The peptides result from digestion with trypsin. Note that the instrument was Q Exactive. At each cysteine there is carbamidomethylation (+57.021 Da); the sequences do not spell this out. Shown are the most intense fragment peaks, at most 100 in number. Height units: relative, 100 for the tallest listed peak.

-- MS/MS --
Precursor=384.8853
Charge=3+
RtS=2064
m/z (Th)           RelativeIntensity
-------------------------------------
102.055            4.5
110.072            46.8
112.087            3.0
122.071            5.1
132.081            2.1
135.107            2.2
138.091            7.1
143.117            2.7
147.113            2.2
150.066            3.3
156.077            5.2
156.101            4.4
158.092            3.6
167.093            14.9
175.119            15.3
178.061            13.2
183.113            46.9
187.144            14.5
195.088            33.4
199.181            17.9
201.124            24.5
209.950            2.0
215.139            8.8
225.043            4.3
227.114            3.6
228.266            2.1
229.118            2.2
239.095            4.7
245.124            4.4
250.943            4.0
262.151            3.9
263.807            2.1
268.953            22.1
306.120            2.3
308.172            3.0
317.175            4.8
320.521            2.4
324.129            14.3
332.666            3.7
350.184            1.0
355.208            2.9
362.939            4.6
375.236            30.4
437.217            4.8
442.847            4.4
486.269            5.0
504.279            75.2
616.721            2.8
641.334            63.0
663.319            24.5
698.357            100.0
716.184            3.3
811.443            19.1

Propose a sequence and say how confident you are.
  EVLIGHEISR 99%

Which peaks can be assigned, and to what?
698.36 [y6], 504.28 [y4], 641.33 [y5], 110.07 [immonium H], 195.09 [GH internal], 375.24 [y3], 201.12 [a2], 811.44 [y7], 175.12 [y1], 167.09 [GH-28 internal], 324.13 [GHE internal], 486.27 [y4-18], 437.22 [IGHE internal], 102.06 [a1], 245.12 [y2-17], 262.15 [y2], 158.09 [y1-17], 308.17 [IGH internal], 112.09 [immonium R-17], 306.12 [GHE-18 internal], 229.12 [b2]

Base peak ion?
m/z 698.357 is identified as y6, representing the last 6 residues (GHEISR), charge 1+.